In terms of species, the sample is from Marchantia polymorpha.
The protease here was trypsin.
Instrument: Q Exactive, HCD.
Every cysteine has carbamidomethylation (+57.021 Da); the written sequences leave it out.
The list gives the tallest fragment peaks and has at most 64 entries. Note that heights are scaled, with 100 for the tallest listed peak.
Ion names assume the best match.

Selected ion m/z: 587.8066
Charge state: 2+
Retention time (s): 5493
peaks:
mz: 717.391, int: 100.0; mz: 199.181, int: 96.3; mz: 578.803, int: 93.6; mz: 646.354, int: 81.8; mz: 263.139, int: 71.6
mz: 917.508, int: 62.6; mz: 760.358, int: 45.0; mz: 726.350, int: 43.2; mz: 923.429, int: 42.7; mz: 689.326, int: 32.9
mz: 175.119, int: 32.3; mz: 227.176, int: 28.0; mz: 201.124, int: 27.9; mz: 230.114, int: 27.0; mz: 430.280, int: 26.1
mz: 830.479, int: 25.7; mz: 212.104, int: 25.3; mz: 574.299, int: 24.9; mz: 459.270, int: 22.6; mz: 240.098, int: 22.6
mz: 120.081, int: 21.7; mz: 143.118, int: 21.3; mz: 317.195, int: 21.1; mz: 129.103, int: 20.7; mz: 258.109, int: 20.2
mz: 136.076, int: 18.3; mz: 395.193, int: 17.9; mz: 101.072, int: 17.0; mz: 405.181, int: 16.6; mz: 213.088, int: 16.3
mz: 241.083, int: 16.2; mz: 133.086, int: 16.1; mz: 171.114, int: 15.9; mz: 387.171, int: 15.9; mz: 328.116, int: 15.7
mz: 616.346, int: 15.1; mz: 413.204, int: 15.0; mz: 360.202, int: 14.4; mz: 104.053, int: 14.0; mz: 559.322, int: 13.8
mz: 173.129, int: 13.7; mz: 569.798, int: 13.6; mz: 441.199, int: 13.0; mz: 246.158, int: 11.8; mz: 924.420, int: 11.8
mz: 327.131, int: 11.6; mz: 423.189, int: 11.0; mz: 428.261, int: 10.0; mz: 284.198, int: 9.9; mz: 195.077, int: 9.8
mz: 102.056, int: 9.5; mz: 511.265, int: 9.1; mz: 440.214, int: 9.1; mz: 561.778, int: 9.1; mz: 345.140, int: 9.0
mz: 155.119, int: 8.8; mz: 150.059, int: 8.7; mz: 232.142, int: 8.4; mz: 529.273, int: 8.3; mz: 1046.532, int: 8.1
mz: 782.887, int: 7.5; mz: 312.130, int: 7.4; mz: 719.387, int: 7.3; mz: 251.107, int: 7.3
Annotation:
175.119 y1 +R
246.158 y2 +A
317.195 y3 +A
430.280 y4 +L
559.322 y5 +E
646.354 y6 +S
717.391 y7 +A
830.479 y8 +L
917.508 y9 +S
258.109 b2 +QE
345.140 b3 +S
240.098 b2-H2O
241.083 b2-NH3
327.131 b3-H2O
328.116 b3-NH3
440.214 b4-H2O
441.199 b4-NH3
101.072 a1
230.114 a2
578.803 p-H2O++
173.129 int(SL-CO)
201.124 int(SL)
102.056 immonium E
Best candidate: QESLASELAAR
Confidence: almost certain, 99%
PTMs: none
Monoisotopic mass: 1173.5990 Da
Mass error: -0.3 ppm
Backbone bonds with an ion: 9 of 10
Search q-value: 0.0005
Precursor neutral mass: 1173.599 Da
Cleavage: one end was not made by the enzyme
Stretches of unproven order: Q1-E2